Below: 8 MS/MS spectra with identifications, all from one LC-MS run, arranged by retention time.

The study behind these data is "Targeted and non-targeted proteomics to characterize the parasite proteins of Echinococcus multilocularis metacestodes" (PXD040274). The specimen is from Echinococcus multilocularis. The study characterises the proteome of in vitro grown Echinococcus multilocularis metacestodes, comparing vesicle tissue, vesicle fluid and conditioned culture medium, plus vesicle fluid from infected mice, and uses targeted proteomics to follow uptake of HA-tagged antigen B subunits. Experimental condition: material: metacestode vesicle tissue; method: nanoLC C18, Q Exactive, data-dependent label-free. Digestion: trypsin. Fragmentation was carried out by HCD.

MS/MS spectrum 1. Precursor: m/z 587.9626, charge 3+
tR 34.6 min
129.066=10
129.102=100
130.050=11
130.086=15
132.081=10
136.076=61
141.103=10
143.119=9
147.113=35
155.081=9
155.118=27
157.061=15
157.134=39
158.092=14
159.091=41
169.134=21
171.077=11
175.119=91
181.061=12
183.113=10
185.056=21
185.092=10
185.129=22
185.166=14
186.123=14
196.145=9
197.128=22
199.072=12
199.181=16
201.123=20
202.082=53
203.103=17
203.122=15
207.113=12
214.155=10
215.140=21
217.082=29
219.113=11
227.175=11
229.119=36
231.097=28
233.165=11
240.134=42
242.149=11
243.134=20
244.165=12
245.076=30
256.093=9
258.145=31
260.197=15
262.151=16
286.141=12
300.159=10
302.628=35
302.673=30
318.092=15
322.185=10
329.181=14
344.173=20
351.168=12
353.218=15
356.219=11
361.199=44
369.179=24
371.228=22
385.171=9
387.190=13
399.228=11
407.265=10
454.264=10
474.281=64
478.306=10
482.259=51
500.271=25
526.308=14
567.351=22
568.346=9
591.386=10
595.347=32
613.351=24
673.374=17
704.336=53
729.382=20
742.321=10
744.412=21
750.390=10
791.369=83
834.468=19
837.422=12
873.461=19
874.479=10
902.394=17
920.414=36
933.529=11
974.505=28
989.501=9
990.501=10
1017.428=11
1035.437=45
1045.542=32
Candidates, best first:
- SNATTEIATEAFTHIR - good, 90%
PTMs: none | Calculated monoisotopic mass: 1760.8693 Da
Labelled peaks:
158.092: y1-17
175.119: y1
185.056: b2-17
202.082: b2
256.093: b3-17
526.308: y4
673.374: y5
744.412: y6
873.461: y7
974.505: y8
1045.542: y9
Another precursor seems to contribute: EKEIILDESDDLWR, charge 3, m/z 587.63; its peaks: b2 258.145, y2 361.199, b3 387.190, y3 474.281, b4 500.271, b5 613.351, y5 704.336, y6 791.369, y7 920.414, y8 1035.437

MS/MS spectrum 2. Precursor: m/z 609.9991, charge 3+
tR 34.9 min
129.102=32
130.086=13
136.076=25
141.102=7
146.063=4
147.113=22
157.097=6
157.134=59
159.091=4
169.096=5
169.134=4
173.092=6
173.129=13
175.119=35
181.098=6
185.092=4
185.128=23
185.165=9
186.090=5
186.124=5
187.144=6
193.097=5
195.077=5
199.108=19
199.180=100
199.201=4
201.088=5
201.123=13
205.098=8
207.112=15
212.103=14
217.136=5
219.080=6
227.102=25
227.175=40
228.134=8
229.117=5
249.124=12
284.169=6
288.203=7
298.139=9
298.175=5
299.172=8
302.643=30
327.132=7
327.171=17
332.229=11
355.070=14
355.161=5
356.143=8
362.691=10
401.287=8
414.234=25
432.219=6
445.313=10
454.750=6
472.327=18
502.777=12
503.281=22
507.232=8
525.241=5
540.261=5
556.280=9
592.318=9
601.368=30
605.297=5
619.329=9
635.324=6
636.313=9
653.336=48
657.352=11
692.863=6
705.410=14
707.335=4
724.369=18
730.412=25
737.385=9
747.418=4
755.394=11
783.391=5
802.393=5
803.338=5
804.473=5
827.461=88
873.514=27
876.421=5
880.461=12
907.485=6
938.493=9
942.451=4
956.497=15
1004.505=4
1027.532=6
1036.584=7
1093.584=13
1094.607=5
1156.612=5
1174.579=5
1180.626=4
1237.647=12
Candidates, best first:
- LLAGDTTTVEPEEALIR - good, 90%
PTMs: none | Calculated monoisotopic mass: 1826.9626 Da
Labelled peaks:
175.119: y1
199.180: a2
227.175: b2
288.203: y2
356.143: int(EPE)
401.287: y3
414.234: y7^2
472.327: y4
601.368: y5
730.412: y6
737.385: y13^2
755.394: b8-18
827.461: y7
938.493: y8-18
956.497: y8
1156.612: y10
Another precursor seems to contribute: AINPEAGFFGVAPGTNHK, charge 3, m/z 609.64; its peaks: y1 147.113, b2 185.128, b3 299.172, y5 556.280, y6 653.336, y7 724.369, y9 880.461, y10 1027.532

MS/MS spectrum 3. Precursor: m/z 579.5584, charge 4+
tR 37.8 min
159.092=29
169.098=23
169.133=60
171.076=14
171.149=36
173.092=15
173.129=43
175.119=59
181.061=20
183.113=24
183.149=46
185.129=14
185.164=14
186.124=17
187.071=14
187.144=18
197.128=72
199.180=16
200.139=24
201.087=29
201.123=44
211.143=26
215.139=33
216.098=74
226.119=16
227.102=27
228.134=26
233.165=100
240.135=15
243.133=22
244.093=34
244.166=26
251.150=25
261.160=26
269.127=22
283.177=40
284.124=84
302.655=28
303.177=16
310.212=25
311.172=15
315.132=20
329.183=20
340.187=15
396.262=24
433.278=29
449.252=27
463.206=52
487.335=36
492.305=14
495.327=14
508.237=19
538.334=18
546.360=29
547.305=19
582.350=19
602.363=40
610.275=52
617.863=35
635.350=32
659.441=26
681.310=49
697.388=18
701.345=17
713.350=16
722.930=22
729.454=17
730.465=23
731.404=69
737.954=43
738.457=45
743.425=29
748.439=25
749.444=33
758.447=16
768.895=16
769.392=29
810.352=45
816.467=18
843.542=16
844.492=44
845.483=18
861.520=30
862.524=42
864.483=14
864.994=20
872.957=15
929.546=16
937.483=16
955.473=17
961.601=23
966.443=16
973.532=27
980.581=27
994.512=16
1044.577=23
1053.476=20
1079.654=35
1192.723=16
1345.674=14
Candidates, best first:
- ISQLEAEKATAEAELEDALRK - firm, 99%
PTMs: none | Calculated monoisotopic mass: 2314.2016 Da
Labelled peaks:
173.129: a2
183.113: b2-18
200.139: y3-17^2
201.123: b2
311.172: b3-18
329.183: b3
487.335: y4
602.363: y5
731.404: y6
844.492: y7
872.957: y16^2
937.483: y17^2
973.532: y8
1044.577: y9
1345.674: y12

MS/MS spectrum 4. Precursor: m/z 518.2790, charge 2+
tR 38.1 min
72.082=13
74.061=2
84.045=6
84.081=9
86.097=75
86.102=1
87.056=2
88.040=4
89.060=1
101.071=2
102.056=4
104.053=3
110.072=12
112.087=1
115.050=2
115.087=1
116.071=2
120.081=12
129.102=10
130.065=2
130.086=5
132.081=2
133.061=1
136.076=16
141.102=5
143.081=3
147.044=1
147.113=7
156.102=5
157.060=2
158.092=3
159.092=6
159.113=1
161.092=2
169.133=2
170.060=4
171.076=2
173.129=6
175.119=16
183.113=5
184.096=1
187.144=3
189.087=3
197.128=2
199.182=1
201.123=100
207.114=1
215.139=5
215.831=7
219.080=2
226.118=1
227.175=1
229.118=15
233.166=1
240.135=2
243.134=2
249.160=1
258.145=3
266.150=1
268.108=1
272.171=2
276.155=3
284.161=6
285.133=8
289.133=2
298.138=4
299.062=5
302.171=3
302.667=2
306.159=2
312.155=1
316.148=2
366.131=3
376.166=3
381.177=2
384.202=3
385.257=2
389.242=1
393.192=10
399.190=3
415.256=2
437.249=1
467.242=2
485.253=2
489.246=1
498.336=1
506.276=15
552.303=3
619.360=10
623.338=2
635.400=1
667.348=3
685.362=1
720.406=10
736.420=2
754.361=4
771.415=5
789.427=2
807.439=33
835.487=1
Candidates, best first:
- DISTLLSMR - firm, 99%
PTMs: none | Calculated monoisotopic mass: 1034.5430 Da
Labelled peaks:
74.061: imm(T)
86.097: imm(L/I)
88.040: a1
104.053: imm(M)
112.087: imm(R-17)
158.092: y1-17
161.092: int(ST-28)
171.076: int(ST-18)
175.119: y1
187.144: int(TL-28)
189.087: int(ST)
197.128: int(TL-18)
199.182: int(LL-28)
201.123: a2
215.139: int(TL)
219.080: int(SM)
227.175: int(LL)
229.118: b2
284.161: int(IST-18)
289.133: y2-17
298.138: b3-18
302.171: int(IST)
306.159: y2
316.148: b3
376.166: y3-17
393.192: y3
399.190: b4-18
415.256: int(ISTL)
489.246: y4-17
506.276: y4
619.360: y5
720.406: y6
789.427: y7-18
807.439: y7
Another precursor seems to contribute: FHVTLSISDYIEK, charge 3, m/z 517.94; its peaks: y1 147.113, y2 276.155, b2 285.133, b3 384.202, y3 389.242, b4 485.253, y4 552.303, y6 754.361

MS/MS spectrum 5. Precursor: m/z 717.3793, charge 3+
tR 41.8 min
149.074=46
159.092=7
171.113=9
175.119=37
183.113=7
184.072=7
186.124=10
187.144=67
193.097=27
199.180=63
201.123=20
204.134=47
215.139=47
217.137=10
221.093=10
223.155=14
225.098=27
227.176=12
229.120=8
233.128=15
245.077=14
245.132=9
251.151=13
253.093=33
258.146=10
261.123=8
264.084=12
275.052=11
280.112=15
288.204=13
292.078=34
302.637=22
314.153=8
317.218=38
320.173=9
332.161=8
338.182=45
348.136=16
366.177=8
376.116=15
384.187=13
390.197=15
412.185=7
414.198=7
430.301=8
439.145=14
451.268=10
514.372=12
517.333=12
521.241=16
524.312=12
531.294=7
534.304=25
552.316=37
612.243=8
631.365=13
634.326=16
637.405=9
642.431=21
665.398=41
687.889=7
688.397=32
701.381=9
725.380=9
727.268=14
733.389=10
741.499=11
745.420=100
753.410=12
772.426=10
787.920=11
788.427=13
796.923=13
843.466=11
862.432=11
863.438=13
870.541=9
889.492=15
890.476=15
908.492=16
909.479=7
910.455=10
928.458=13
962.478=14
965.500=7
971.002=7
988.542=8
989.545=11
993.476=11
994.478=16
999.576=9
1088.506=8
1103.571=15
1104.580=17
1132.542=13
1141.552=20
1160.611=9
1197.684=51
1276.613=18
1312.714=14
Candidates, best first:
- IIDEMVHDPTEEVQILLR - firm, 99%
PTMs: none | Calculated monoisotopic mass: 2149.1089 Da
Labelled peaks:
175.119: y1
199.180: a2
227.176: b2
288.204: y2
514.372: y4
642.431: y5
741.499: y6
870.541: y7
962.478: y16^2
999.576: y8
1197.684: y10
1312.714: y11

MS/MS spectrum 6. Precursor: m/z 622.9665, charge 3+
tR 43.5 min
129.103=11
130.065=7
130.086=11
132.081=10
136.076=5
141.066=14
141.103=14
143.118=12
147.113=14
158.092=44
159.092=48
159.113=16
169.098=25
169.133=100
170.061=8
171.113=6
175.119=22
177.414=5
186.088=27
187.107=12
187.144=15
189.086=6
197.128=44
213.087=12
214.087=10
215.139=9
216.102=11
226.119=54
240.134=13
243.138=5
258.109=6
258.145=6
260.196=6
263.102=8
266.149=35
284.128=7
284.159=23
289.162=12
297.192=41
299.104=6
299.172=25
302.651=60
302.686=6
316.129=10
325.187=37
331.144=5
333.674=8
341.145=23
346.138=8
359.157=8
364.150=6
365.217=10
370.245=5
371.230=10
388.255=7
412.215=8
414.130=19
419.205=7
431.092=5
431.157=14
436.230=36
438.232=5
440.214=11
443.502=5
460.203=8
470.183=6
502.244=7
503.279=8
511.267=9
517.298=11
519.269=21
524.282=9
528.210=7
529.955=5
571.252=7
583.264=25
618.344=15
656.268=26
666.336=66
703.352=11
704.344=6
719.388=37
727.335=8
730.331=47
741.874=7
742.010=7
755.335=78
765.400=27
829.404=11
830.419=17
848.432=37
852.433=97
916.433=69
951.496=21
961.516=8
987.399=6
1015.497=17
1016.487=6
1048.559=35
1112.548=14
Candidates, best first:
- WEDPAGVPVSVFM(ox)FGGR - firm, 99%
PTMs: oxidation on M13 | Calculated monoisotopic mass: 1865.8771 Da
Labelled peaks:
158.092: y1-17
159.092: imm(W)
175.119: y1
226.119: int(PAG)
266.149: int(PVS-18)
284.159: int(PVS)
289.162: y3
316.129: b2
325.187: int(PAGV)
341.145: int(DPAG)
419.205: y4-17
431.157: b3
436.230: y4
519.269: y5-64
528.210: b4
583.264: y5
656.268: b6
666.336: y6-64
727.335: a7
730.331: y6
755.335: b7
765.400: y7-64
829.404: y7
852.433: y8-64
916.433: y8
1015.497: y9
1048.559: y10-64
1112.548: y10

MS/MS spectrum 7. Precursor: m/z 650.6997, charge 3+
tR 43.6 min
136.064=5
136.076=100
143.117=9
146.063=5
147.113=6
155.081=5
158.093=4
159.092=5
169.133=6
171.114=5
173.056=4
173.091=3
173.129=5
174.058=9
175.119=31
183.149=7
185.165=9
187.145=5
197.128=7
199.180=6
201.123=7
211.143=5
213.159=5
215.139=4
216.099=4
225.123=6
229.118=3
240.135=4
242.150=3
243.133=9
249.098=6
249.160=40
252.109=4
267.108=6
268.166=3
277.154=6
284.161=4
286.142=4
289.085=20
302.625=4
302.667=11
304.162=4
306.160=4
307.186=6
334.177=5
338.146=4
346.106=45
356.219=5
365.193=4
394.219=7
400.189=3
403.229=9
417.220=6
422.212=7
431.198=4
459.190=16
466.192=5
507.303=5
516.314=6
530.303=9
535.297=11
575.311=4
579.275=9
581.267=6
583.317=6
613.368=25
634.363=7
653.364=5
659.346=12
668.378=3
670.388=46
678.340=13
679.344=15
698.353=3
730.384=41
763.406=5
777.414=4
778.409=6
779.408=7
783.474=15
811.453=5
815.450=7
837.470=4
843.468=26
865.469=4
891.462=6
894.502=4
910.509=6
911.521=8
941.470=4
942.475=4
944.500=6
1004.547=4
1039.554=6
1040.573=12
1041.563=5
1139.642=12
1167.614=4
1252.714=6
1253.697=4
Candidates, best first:
- YLGLNHLVEQLGPLVER - firm, 99%
PTMs: none | Calculated monoisotopic mass: 1949.0734 Da
Labelled peaks:
136.076: imm(Y)
143.117: int(LG-28)
155.081: int(GP)
158.093: y1-17
171.114: int(LG)
175.119: y1
183.149: int(PL-28)
185.165: int(LV-28)
201.123: int(VE-28)
211.143: int(PL)
213.159: int(LV)
229.118: int(VE)
242.150: int(QL)
249.160: a2
252.109: int(NH)
268.166: int(LGP)
277.154: b2
304.162: y2
307.186: y5^2
334.177: b3
365.193: int(LNH)
403.229: y3
422.212: int(GLNH)
516.314: y4
575.311: b10-18^2
613.368: y5
653.364: y6-17
670.388: y6
698.353: b6
783.474: y7
811.453: b7
815.450: b15-17^2
837.470: y15^2
894.502: y8-17
910.509: b8
911.521: y8
1039.554: b9
1040.573: y9
1139.642: y10
1167.614: b10
1252.714: y11
Another precursor seems to contribute: YGIQITDSQYVVLC(cam)MR, charge 3, m/z 649.32; its peaks: y2 306.160, y3 466.192, y4 579.275, y5 678.340, y6 777.414

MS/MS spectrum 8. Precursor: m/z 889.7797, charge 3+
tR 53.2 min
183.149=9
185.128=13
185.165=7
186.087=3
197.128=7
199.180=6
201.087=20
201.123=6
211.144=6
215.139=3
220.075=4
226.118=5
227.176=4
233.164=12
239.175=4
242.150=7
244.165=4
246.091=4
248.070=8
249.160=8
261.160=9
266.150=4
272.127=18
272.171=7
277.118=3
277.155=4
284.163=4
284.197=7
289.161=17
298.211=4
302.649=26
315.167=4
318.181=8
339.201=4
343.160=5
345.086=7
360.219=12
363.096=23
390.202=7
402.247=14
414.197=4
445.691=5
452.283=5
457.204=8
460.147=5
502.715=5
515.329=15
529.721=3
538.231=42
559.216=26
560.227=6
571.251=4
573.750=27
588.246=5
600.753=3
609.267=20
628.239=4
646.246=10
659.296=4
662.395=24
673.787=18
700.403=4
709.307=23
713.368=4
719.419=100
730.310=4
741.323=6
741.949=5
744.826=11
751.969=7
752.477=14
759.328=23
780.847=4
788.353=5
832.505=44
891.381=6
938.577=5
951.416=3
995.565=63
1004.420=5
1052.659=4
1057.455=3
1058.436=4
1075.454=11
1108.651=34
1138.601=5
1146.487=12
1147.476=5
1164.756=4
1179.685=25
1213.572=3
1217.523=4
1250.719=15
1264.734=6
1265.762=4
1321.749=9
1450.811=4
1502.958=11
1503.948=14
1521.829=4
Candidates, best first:
- C(cam)SDPVSLMNAAAEAAALYLGFILNR - firm, 99%
PTMs: carbamidomethylation on C1 | Calculated monoisotopic mass: 2666.3196 Da
Labelled peaks:
185.128: int(AL)
186.087: int(NA)
197.128: int(PV)
199.180: int(IL-28)
201.087: int(AE)
201.123: int(SL)
220.075: a2
227.176: int(IL)
233.164: int(FI-28)
246.091: int(MN)
248.070: b2
249.160: int(LY-28)
261.160: int(FI)
277.155: int(LY)
289.161: y2
318.181: int(LGF)
343.160: int(AAAE)
345.086: b3-18
363.096: b3
402.247: y3
460.147: b4
515.329: y4
559.216: b5
628.239: b6-18
646.246: b6
662.395: y5
719.419: y6
741.323: b7-18
759.328: b7
832.505: y7
995.565: y8
1004.420: b9
1057.455: b10-18
1058.436: b10-17
1075.454: b10
1108.651: y9
1146.487: b11
1179.685: y10
1217.523: b12
1250.719: y11
1321.749: y12
1450.811: y13
1521.829: y14